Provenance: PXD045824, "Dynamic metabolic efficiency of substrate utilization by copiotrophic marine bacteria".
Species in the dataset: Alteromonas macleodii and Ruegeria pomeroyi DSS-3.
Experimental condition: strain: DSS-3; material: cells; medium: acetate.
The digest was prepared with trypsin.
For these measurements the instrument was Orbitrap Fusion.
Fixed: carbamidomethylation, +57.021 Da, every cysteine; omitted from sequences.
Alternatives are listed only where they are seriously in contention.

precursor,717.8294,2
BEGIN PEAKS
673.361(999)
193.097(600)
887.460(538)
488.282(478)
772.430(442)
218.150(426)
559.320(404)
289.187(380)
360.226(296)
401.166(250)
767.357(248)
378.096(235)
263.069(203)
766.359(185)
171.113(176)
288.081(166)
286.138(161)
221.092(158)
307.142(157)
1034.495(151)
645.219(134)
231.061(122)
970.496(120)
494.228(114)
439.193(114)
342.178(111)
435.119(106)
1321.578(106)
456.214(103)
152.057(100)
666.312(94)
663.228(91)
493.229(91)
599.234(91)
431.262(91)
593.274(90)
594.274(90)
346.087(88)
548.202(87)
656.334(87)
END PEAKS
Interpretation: LGDDM[+15.9949]DVNAGAAAAK
Certainty: confident, 99%
PTMs: oxidation on M5 | Precursor error: -1.0 ppm | Explained intensity: 74% | Bond coverage: 13 of 14 | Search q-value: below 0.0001 | Order not fixed by the main ion series: A14-K15
Fragment ions: 673.36 is y8, 887.46 is y10, 488.28 is y6, 772.43 is y9, 218.15 is y2, 559.32 is y7, 289.19 is y3, 360.23 is y4, 401.17 is b4, 378.10 is int(DDM[+15.9949]), 263.07 is int(DM[+15.9949]), 171.11 is b2, 288.08 is int(GDD), 286.14 is b3, 1034.50 is y11, 645.22 is b6-H2O, 231.06 is int(DD), 970.50 is y11-CH4SO, 342.18 is int(VNAG), 435.12 is int(GDDM[+15.9949]), 1321.58 is y14, 663.23 is b6, 599.23 is b6-CH4SO, 431.26 is y5, 548.20 is b5, 656.33 is y8-NH3